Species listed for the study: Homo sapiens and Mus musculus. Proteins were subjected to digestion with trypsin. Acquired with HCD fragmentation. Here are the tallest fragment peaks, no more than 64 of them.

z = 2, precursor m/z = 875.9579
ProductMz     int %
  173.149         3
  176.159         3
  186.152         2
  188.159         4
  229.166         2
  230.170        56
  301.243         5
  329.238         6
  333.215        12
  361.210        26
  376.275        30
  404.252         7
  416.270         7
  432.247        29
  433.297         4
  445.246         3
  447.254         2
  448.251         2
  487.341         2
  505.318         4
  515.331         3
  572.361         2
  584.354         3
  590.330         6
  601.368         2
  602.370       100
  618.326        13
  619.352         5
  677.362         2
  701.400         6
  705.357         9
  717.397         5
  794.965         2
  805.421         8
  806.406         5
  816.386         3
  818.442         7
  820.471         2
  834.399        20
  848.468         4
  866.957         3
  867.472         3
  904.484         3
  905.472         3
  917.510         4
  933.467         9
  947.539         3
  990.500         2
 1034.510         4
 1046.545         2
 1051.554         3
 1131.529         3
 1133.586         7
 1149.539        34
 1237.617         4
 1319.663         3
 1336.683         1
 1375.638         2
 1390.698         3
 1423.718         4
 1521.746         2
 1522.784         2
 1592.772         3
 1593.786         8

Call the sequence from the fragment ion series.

Since the precursor at m/z 875.9579 has charge 2+, its neutral mass is 1749.901 Da.

y ladder, starting at 19.018 for water plus a proton, read from the C-terminus:
y1 376.275: +357.257 = K(+229.16)
y2 505.318: +129.043 = E
y3 602.370: +97.052 = P
y4 717.397: +115.027 = D
y5 818.442: +101.045 = T
y6 917.510: +99.068 = V
y7 1046.545: +129.035 = E
y8 1133.586: +87.041 = S
y9 1319.663: +186.077 = W
y10 1390.698: +71.035 = A
From the end of the y ladder to the whole peptide (MH+): 360.21 = M with the terminal +229.16

The b series is read from the N-terminus and starts from a proton (1.007):
b1 361.210: +360.203 = M with the terminal +229.16
b2 432.247: +71.037 = A
b3 618.326: +186.079 = W
b4 705.357: +87.031 = S
b5 834.399: +129.042 = E
b6 933.467: +99.068 = V
b7 1034.510: +101.043 = T
b8 1149.539: +115.029 = D
b10 1375.638: +226.099 = possibly E + P (order not shown)
What remains between the final b ion and the whole peptide (MH+, less water)? 357.26 = K(+229.16)

Assigned peptide (+229.16)-MAWSEVTDPEK(+229.16), theoretical mass 1749.901 Da.

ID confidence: secure, 99%
Peak labels:
- 376.275: y(1)
- 505.318: y(2)
- 602.370: y(3)
- 717.397: y(4)
- 818.442: y(5)
- 917.510: y(6)
- 1046.545: y(7)
- 1133.586: y(8)
- 1319.663: y(9)
- 1390.698: y(10)
- 361.210: b(1)
- 432.247: b(2)
- 618.326: b(3)
- 705.357: b(4)
- 834.399: b(5)
- 933.467: b(6)
- 1034.510: b(7)
- 1149.539: b(8)
- 1375.638: b(10)
- 584.354: y(3)-H2O
- 816.386: b(5)-H2O
- 1131.529: b(8)-H2O
- 333.215: a(1)
- 404.252: a(2)
- 590.330: a(3)
- 677.362: a(4)
- 806.406: a(5)
- 905.472: a(6)
- 866.957: precursor-H2O²⁺
- 230.170: intact tag